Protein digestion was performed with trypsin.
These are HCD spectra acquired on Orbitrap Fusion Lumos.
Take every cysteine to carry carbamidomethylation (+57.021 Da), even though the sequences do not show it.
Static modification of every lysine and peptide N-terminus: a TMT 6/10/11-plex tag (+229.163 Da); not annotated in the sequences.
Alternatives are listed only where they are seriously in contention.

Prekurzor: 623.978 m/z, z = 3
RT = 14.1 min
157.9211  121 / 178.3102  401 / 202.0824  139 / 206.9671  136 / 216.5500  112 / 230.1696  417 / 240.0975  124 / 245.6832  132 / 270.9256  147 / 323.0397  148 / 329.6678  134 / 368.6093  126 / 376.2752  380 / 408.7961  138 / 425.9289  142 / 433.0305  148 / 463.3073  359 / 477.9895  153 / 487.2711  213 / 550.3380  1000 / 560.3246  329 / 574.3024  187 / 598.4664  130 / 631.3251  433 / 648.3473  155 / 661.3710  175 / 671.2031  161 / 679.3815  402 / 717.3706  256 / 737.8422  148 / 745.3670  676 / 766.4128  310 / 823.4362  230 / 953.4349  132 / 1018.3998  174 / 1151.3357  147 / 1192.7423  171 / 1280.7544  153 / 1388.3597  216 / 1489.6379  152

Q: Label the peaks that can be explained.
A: 376.2752 = y1 +K; 463.3073 = y2 +S; 550.3380 = y3 +S; 679.3815 = y4 +E; 766.4128 = y5 +S; 823.4362 = y6 +G; 487.2711 = b2 +EQ; 574.3024 = b3 +S; 631.3251 = b4 +G; 745.3670 = b5 +N; 661.3710 = y4-H2O; 717.3706 = a5; 202.0824 = internal-NS; 230.1696 = tag ion

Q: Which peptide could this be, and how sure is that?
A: EQSGNSTNGSESSK
Probability correct: 0.99

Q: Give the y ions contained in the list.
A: y1, y2, y3, y4, y5 and y6.

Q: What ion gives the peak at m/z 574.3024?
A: The peak at m/z 574.3024 is assigned to b3, which represents the first 3 residues (EQS), charge 1+.

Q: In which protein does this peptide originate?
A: Trans-acting transcription factor 1 (Sp1, G3X8Q0), residues 124 to 137.